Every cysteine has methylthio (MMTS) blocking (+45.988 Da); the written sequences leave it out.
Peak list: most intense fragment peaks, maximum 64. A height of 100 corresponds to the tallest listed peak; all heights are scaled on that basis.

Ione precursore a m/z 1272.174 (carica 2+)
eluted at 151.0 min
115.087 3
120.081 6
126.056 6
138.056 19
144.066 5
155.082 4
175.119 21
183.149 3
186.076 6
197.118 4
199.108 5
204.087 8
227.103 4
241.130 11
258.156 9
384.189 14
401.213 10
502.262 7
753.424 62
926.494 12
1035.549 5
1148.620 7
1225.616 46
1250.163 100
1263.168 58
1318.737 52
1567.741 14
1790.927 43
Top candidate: TRGPLLDNGSVDAVIATFTITPER (0.90)
Modified residues: none
Elemental formula: C111H183N31O37
Calculated monoisotopic mass: 2542.3391 Da
Protein match: Major cell-binding factor (peb1A, Q0P9X8)
Observed mass: 2542.333 Da
Peak annotations:
m/z 120.08: immonium F
m/z 155.08: GP internal
m/z 175.12: y1+
m/z 199.11: TP internal
m/z 227.10: PE internal
m/z 241.13: b2-NH3+
m/z 258.16: b2+
m/z 384.19: y3-NH3+
m/z 401.21: y3+
m/z 502.26: y4+
m/z 753.42: b7+
m/z 1035.55: y9+
m/z 1148.62: y10+
m/z 1225.62: b12+
m/z 1263.17: precursor-H2O++
m/z 1318.74: y12+
m/z 1790.93: y17+

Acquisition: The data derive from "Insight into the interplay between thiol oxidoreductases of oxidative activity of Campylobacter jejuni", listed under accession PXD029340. Material from Campylobacter jejuni subsp. jejuni 81116 was analysed. Recorded for this sample: strain: 81116; genome: CP000814; material: cells; extract: periplasmic proteins (osmotic shock, TCA precipitation); medium: BHI with 5% fetal bovine serum; time: 16-18 h; setting: microaerobic, 37 °C. The enzyme used for digestion was trypsin. MS/MS acquired on Q Exactive.